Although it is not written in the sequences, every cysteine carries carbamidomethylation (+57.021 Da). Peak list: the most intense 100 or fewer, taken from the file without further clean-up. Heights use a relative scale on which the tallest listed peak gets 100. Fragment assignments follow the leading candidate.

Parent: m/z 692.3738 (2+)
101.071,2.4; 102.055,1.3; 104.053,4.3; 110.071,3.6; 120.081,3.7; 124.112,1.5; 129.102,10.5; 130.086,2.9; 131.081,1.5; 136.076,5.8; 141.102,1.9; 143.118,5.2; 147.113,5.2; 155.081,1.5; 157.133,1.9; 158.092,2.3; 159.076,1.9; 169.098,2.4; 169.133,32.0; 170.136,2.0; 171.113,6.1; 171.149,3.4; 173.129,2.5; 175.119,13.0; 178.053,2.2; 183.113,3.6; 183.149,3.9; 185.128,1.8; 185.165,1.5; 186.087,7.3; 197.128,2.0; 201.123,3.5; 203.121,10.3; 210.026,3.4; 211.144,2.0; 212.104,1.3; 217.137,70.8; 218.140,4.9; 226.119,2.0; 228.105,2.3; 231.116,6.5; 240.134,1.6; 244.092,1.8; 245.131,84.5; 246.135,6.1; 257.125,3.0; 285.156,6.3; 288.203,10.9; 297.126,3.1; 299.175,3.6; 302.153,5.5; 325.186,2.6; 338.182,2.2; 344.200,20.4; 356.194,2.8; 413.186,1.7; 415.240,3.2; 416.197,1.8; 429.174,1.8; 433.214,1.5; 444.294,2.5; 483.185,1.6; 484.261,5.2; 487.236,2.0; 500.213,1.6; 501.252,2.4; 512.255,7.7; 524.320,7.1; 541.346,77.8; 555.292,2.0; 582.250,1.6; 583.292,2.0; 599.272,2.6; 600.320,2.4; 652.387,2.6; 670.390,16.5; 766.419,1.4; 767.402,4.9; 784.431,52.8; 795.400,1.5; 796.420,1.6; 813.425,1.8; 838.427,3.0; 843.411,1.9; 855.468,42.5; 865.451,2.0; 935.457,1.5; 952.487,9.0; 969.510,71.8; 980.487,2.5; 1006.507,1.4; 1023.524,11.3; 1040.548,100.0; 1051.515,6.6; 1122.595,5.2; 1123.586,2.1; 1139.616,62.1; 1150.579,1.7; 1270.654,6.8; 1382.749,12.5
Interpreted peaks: 175.119 y1 +R; 288.203 y2 +L; 444.294 y4 +GV; 541.346 y5 +P; 670.390 y6 +E; 784.431 y7 +N; 855.468 y8 +A; 969.510 y9 +N; 1040.548 y10 +A; 1139.616 y11 +V; 1270.654 y12 +M; 245.131 b2 +IM; 344.200 b3 +V; 415.240 b4 +A; 600.320 b6 +NA; 843.411 b8 +NE; 158.092 y1-NH3; 524.320 y5-NH3; 766.419 y7-H2O; 767.402 y7-NH3; 952.487 y9-NH3; 1023.524 y10-NH3; 1122.595 y11-NH3; 512.255 b5-NH3; 583.292 b6-NH3; 217.137 a2; 143.118 internal VA-CO; 155.081 internal PG; 171.113 internal VA; 186.087 internal AN; 203.121 internal MV-CO; 231.116 internal MV; 244.092 internal NE; 257.125 internal ANA; 285.156 internal VAN; 302.153 internal MVA; 356.194 internal VANA; 416.197 internal MVAN; 429.174 internal NANE; 102.055 immonium E; 104.053 immonium M; 218.140 a2 M+1; 246.135 b2 M+1
Proposed peptide: IMVANANEPGVLR
Confidence: confident
Modified residues: none; Elemental formula: C59H102N18O18S; Calculated monoisotopic mass: 1382.7340 Da; Matched intensity: 80%; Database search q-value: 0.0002; Source protein: Calmegin (Clgn, P52194); Residues: 448-460; Taxon: Mus musculus; Neutral mass: 1382.733 Da; Order taken from the database: G10-V11

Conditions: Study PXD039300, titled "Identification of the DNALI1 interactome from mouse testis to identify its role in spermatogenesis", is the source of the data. organism=Mus musculus. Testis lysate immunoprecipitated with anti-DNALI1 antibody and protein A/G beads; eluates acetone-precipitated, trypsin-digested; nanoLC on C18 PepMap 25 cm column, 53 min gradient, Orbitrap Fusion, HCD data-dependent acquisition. Recorded for this sample: material: testis; genotype: wild type; treatment: anti-DNALI1 immunoprecipitation; extract: anti-DNALI1 immunoprecipitate; method: Orbitrap Fusion HCD DDA. The peptides come from proteins digested with trypsin. Processing: isotope clusters collapsed and converted to charge 1; other peaks left as measured.